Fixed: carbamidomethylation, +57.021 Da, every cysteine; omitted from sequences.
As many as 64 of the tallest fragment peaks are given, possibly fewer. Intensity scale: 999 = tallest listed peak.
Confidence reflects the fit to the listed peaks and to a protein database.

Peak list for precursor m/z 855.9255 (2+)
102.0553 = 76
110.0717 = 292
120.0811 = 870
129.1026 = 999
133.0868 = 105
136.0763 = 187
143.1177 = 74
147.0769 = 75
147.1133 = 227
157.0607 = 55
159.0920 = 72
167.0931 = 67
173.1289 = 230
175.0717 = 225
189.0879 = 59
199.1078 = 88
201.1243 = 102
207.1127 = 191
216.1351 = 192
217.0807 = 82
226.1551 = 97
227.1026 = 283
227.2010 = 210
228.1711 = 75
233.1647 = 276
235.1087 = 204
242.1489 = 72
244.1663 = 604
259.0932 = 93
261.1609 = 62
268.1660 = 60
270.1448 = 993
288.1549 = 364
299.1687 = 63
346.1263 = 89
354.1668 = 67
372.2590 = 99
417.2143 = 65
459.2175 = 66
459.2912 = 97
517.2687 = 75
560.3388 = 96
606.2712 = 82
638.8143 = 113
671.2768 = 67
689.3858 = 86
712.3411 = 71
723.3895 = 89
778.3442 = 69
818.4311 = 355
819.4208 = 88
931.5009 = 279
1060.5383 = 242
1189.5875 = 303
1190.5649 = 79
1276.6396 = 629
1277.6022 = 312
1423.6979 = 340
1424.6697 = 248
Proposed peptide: SSIFSEEIEETSKPK
Confidence: near certain, 99%
Modifications: none
Chemical formula: C74H119N17O29
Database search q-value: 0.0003
Protein: Complement factor H (CFH, A0A8C0S2A6)
Protein positions: 879-893
Neutral mass: 1709.836 Da
Stretches of unproven order: none
Peak annotations:
129.1026: y1-H2O
270.1448: b3-H2O
120.0811: imm(F)
1276.6396: y11
244.1663: y2
288.1549: b3
818.4311: y7
1423.6979: y12
1189.5875: y10
931.5009: y8
233.1647: int. IF-CO
1060.5383: y9
173.1289: int. SI-CO
147.1133: y1
175.0717: b2
235.1087: int. FS
216.1351: int. SK
207.1127: int. FS-CO
638.8143: y11²⁺
201.1243: int. SI
372.2590: y3
459.2912: y4
226.1551: y2-H2O
560.3388: y5
259.0932: int. EE
346.1263: int. SEE
689.3858: y6
217.0807: int. SE
102.0553: imm(E)
147.0769: a2
712.3411: y12²⁺
417.2143: b4-H2O
261.1609: int. IF
189.0879: int. TS
157.0607: b2-H2O

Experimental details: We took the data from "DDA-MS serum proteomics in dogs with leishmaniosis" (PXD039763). Sample species: Canis lupus familiaris. Proteolytic enzyme: trypsin. The experiment used Q Exactive as its mass spectrometer.